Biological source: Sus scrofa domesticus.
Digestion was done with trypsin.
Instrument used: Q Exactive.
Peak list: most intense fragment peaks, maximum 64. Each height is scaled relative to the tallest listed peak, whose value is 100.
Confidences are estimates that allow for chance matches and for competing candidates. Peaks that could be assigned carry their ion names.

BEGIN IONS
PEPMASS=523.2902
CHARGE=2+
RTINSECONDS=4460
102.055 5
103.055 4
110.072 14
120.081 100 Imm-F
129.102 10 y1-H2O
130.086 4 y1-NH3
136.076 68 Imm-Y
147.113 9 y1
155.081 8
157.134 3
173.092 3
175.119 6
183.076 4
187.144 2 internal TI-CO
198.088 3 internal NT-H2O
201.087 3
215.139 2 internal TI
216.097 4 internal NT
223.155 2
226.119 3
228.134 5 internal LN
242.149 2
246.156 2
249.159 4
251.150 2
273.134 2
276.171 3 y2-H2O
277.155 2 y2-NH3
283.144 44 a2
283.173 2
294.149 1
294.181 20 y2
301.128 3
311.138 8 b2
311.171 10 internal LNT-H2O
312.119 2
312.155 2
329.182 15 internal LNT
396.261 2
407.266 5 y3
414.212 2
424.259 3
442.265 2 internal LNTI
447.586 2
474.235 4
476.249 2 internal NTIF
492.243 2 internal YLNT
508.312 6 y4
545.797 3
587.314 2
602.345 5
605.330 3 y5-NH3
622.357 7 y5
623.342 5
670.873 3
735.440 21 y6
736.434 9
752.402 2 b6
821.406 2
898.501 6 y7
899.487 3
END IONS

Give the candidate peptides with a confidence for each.
FYLNTIFK [near certain]